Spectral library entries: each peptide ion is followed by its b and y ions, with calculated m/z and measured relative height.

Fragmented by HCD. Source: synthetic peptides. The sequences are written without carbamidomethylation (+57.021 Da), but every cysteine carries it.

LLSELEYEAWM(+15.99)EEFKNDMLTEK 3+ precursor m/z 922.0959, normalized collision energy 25
m/z 147.113, Int. 4 = y1 | m/z 227.175, Int. 60 = b2
m/z 314.207, Int. 14 = b3 | m/z 377.203, Int. 7 = y3
m/z 443.250, Int. 25 = b4 | m/z 556.334, Int. 9 = b5
m/z 563.284, Int. 3 = y9²⁺ | m/z 621.328, Int. 6 = y5
m/z 685.377, Int. 8 = b6 | m/z 765.844, Int. 8 = y12²⁺
m/z 848.440, Int. 4 = b7 | m/z 850.398, Int. 5 = y7
m/z 858.884, Int. 16 = y13²⁺ | m/z 894.403, Int. 26 = y14²⁺
m/z 958.924, Int. 28 = y15²⁺ | m/z 978.492, Int. 3 = y8
m/z 1040.456, Int. 58 = y16²⁺ | m/z 1104.977, Int. 67 = y17²⁺
m/z 1125.561, Int. 4 = y9 | m/z 1161.519, Int. 35 = y18²⁺
m/z 1194.542, Int. 4 = b19²⁺ | m/z 1226.040, Int. 18 = y19²⁺
m/z 1269.556, Int. 100 = y20²⁺ | m/z 1326.098, Int. 7 = y21²⁺

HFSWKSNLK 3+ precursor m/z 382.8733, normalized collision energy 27
m/z 147.113, Int. 31 = y1 | m/z 231.140, Int. 1 = y4²⁺
m/z 260.197, Int. 16 = y2 | m/z 279.627, Int. 4 = b4²⁺
m/z 285.135, Int. 59 = b2 | m/z 295.187, Int. 5 = y5²⁺
m/z 343.674, Int. 1 = b5²⁺ | m/z 372.167, Int. 28 = b3
m/z 374.240, Int. 10 = y3 | m/z 387.190, Int. 5 = b6²⁺
m/z 388.227, Int. 4 = y6²⁺ | m/z 431.743, Int. 11 = y7²⁺
m/z 461.272, Int. 100 = y4 | m/z 500.754, Int. 9 = b8²⁺
m/z 505.277, Int. 17 = y8²⁺ | m/z 558.246, Int. 17 = b4
m/z 589.367, Int. 26 = y5 | m/z 686.341, Int. 5 = b5
m/z 775.446, Int. 5 = y6 | m/z 862.478, Int. 4 = y7
m/z 887.416, Int. 1 = b7

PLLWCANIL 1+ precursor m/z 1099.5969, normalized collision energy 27
m/z 324.228, Int. 17 = b3 | m/z 510.307, Int. 17 = b4
m/z 590.297, Int. 8 = y5 | m/z 670.338, Int. 22 = b5
m/z 741.375, Int. 29 = b6 | m/z 776.376, Int. 9 = y6
m/z 855.418, Int. 45 = b7 | m/z 968.502, Int. 100 = b8

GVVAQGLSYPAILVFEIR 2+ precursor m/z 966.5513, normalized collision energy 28
m/z 157.097, Int. 5 = b2 | m/z 175.119, Int. 5 = y1
m/z 256.166, Int. 39 = b3 | m/z 288.203, Int. 8 = y2
m/z 327.203, Int. 21 = b4 | m/z 417.246, Int. 7 = y3
m/z 455.261, Int. 9 = b5 | m/z 512.283, Int. 7 = b6
m/z 564.314, Int. 17 = y4 | m/z 625.367, Int. 12 = b7
m/z 663.382, Int. 10 = y5 | m/z 712.399, Int. 10 = b8
m/z 776.466, Int. 16 = y6 | m/z 838.972, Int. 4 = y15²⁺
m/z 875.462, Int. 7 = b9 | m/z 960.588, Int. 4 = y8
m/z 1057.641, Int. 100 = y9 | m/z 1220.704, Int. 38 = y10
m/z 1307.736, Int. 60 = y11 | m/z 1420.820, Int. 13 = y12
m/z 1477.841, Int. 40 = y13 | m/z 1605.900, Int. 11 = y14

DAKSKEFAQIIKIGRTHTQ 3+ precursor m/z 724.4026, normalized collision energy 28
m/z 147.076, Int. 100 = y1 | m/z 187.071, Int. 13 = b2
m/z 248.124, Int. 17 = y2 | m/z 315.166, Int. 14 = b3
m/z 385.183, Int. 5 = y3 | m/z 402.198, Int. 16 = b4
m/z 470.770, Int. 20 = y8²⁺ | m/z 486.231, Int. 5 = y4
m/z 503.254, Int. 18 = b9²⁺ | m/z 527.312, Int. 14 = y9²⁺
m/z 530.293, Int. 10 = b5 | m/z 559.796, Int. 28 = b10²⁺
m/z 583.854, Int. 8 = y10²⁺ | m/z 616.338, Int. 15 = b11²⁺
m/z 647.883, Int. 7 = y11²⁺ | m/z 659.336, Int. 6 = b6
m/z 680.385, Int. 19 = b12²⁺ | m/z 683.402, Int. 6 = y12²⁺
m/z 699.353, Int. 58 = y6 | m/z 736.927, Int. 21 = b13²⁺
m/z 756.936, Int. 18 = y13²⁺ | m/z 812.437, Int. 71 = y7
m/z 821.457, Int. 35 = y14²⁺ | m/z 877.441, Int. 8 = b8
m/z 885.505, Int. 37 = y15²⁺ | m/z 929.021, Int. 95 = y16²⁺
m/z 940.532, Int. 58 = y8 | m/z 962.542, Int. 10 = b17²⁺
m/z 993.068, Int. 9 = y17²⁺ | m/z 1005.500, Int. 16 = b9
m/z 1053.616, Int. 27 = y9 | m/z 1118.584, Int. 13 = b10
m/z 1231.668, Int. 8 = b11

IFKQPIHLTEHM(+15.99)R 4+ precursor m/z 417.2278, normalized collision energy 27
m/z 175.119, Int. 12 = y1 | m/z 230.110, Int. 5 = y3²⁺
m/z 261.160, Int. 13 = b2 | m/z 307.687, Int. 4 = b5²⁺
m/z 313.820, Int. 6 = y7³⁺ | m/z 322.154, Int. 8 = y2
m/z 345.155, Int. 5 = y5²⁺ | m/z 383.866, Int. 3 = y9³⁺
m/z 401.697, Int. 11 = y6²⁺ | m/z 432.758, Int. 5 = b7²⁺
m/z 448.919, Int. 5 = b11³⁺ | m/z 459.213, Int. 14 = y3
m/z 469.250, Int. 59 = y11³⁺ | m/z 470.227, Int. 68 = y7²⁺
m/z 517.313, Int. 8 = b4 | m/z 518.273, Int. 77 = y12³⁺
m/z 526.769, Int. 10 = y8²⁺ | m/z 539.824, Int. 2 = b9²⁺
m/z 575.295, Int. 100 = y9²⁺ | m/z 588.256, Int. 11 = y4
m/z 604.345, Int. 10 = b10²⁺ | m/z 614.366, Int. 9 = b5
m/z 639.325, Int. 20 = y10²⁺ | m/z 689.304, Int. 43 = y5
m/z 703.372, Int. 11 = y11²⁺ | m/z 802.388, Int. 22 = y6
m/z 939.447, Int. 8 = y7

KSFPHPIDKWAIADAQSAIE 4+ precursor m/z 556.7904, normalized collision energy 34
m/z 148.060, Int. 100 = y1 | m/z 261.145, Int. 23 = y2
m/z 363.203, Int. 2 = b3 | m/z 497.942, Int. 3 = b13³⁺
m/z 536.284, Int. 10 = b14³⁺ | m/z 559.963, Int. 13 = b15³⁺
m/z 597.314, Int. 17 = b5 | m/z 602.649, Int. 6 = b16³⁺
m/z 618.830, Int. 3 = b10²⁺ | m/z 631.660, Int. 4 = b17³⁺
m/z 654.348, Int. 8 = b11²⁺ | m/z 655.339, Int. 3 = b18³⁺
m/z 694.367, Int. 2 = b6 | m/z 710.890, Int. 8 = b12²⁺
m/z 746.409, Int. 7 = b13²⁺ | m/z 803.922, Int. 7 = b14²⁺
m/z 839.441, Int. 13 = b15²⁺ | m/z 903.470, Int. 5 = b16²⁺
m/z 946.986, Int. 3 = b17²⁺

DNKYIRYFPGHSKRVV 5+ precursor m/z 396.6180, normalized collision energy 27
m/z 118.086, Int. 1 = y1 | m/z 179.590, Int. 1 = b3²⁺
m/z 230.077, Int. 4 = b2 | m/z 242.485, Int. 3 = y6³⁺
m/z 264.145, Int. 1 = b6³⁺ | m/z 293.843, Int. 12 = y8³⁺
m/z 294.695, Int. 5 = y5²⁺ | m/z 363.224, Int. 31 = y6²⁺
m/z 373.256, Int. 4 = y3 | m/z 391.735, Int. 45 = y7²⁺
m/z 395.714, Int. 24 = b6²⁺ | m/z 397.221, Int. 3 = y10³⁺
m/z 440.262, Int. 100 = y8²⁺ | m/z 449.254, Int. 13 = y11³⁺
m/z 477.246, Int. 13 = b7²⁺ | m/z 486.949, Int. 24 = y12³⁺
m/z 501.351, Int. 9 = y4 | m/z 513.796, Int. 2 = y9²⁺
m/z 521.235, Int. 3 = b4 | m/z 541.304, Int. 18 = y13³⁺
m/z 550.780, Int. 5 = b8²⁺ | m/z 584.002, Int. 4 = y14³⁺
m/z 588.383, Int. 29 = y5 | m/z 595.327, Int. 1 = y10²⁺
m/z 627.817, Int. 1 = b10²⁺ | m/z 725.442, Int. 3 = y6
m/z 782.463, Int. 4 = y7 | m/z 790.421, Int. 2 = b6

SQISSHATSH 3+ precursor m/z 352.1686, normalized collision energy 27
m/z 156.077, Int. 100 = y1 | m/z 216.098, Int. 18 = b2
m/z 243.109, Int. 11 = y2 | m/z 276.630, Int. 13 = y5²⁺
m/z 320.146, Int. 14 = y6²⁺ | m/z 344.156, Int. 6 = y3
m/z 363.662, Int. 31 = y7²⁺ | m/z 415.194, Int. 17 = y4
m/z 420.204, Int. 19 = y8²⁺ | m/z 450.215, Int. 3 = b9²⁺
m/z 552.253, Int. 7 = y5 | m/z 639.284, Int. 7 = y6
m/z 726.317, Int. 11 = y7

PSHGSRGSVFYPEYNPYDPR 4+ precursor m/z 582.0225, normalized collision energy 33
m/z 175.119, Int. 12 = y1 | m/z 185.092, Int. 3 = b2
m/z 272.172, Int. 100 = y2 | m/z 324.161, Int. 5 = y5²⁺
m/z 383.683, Int. 2 = b8²⁺ | m/z 387.199, Int. 1 = y3
m/z 433.217, Int. 9 = b9²⁺ | m/z 506.752, Int. 21 = b10²⁺
m/z 550.262, Int. 3 = y4 | m/z 588.283, Int. 19 = b11²⁺
m/z 622.306, Int. 1 = b6 | m/z 636.810, Int. 3 = b12²⁺
m/z 647.315, Int. 16 = y5 | m/z 701.331, Int. 5 = b13²⁺
m/z 761.358, Int. 3 = y6 | m/z 766.359, Int. 1 = b8
m/z 865.427, Int. 4 = b9 | m/z 924.421, Int. 1 = y7
m/z 1012.496, Int. 8 = b10 | m/z 1175.559, Int. 7 = b11

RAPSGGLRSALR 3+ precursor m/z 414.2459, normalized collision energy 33
m/z 175.119, Int. 100 = y1 | m/z 228.146, Int. 11 = b2
m/z 288.203, Int. 14 = y2 | m/z 359.240, Int. 15 = y3
m/z 398.233, Int. 11 = b8²⁺ | m/z 412.230, Int. 13 = b4
m/z 415.254, Int. 8 = y8²⁺ | m/z 441.749, Int. 11 = b9²⁺
m/z 446.272, Int. 31 = y4 | m/z 458.770, Int. 10 = y9²⁺
m/z 469.252, Int. 20 = b5 | m/z 477.267, Int. 40 = b10²⁺
m/z 507.296, Int. 65 = y10²⁺ | m/z 526.273, Int. 42 = b6
m/z 533.809, Int. 21 = b11²⁺ | m/z 542.815, Int. 58 = y11²⁺
m/z 639.357, Int. 11 = b7

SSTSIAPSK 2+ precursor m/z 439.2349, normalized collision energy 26
m/z 147.113, Int. 11 = y1 | m/z 175.071, Int. 42 = b2
m/z 234.145, Int. 6 = y2 | m/z 301.679, Int. 8 = y6²⁺
m/z 331.198, Int. 82 = y3 | m/z 352.203, Int. 13 = y7²⁺
m/z 363.151, Int. 2 = b4 | m/z 402.235, Int. 69 = y4
m/z 515.319, Int. 51 = y5 | m/z 602.351, Int. 100 = y6
m/z 703.398, Int. 93 = y7 | m/z 790.430, Int. 10 = y8

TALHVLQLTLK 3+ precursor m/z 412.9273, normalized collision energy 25
m/z 147.113, Int. 20 = y1 | m/z 173.092, Int. 23 = b2
m/z 361.245, Int. 13 = y3 | m/z 423.235, Int. 12 = b4
m/z 474.329, Int. 23 = y4 | m/z 476.303, Int. 61 = y8²⁺
m/z 522.303, Int. 16 = b5 | m/z 532.845, Int. 80 = y9²⁺
m/z 568.364, Int. 100 = y10²⁺ | m/z 602.387, Int. 20 = y5
m/z 635.388, Int. 7 = b6 | m/z 715.471, Int. 27 = y6
m/z 814.540, Int. 39 = y7

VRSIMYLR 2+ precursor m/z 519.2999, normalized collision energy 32
m/z 175.119, Int. 100 = y1 | m/z 288.203, Int. 1 = y2
m/z 343.209, Int. 2 = b3 | m/z 451.266, Int. 4 = y3
m/z 456.293, Int. 4 = b4 | m/z 469.766, Int. 6 = y7²⁺
m/z 582.307, Int. 12 = y4 | m/z 587.333, Int. 18 = b5
m/z 695.391, Int. 9 = y5 | m/z 750.397, Int. 32 = b6
m/z 782.423, Int. 46 = y6 | m/z 863.481, Int. 18 = b7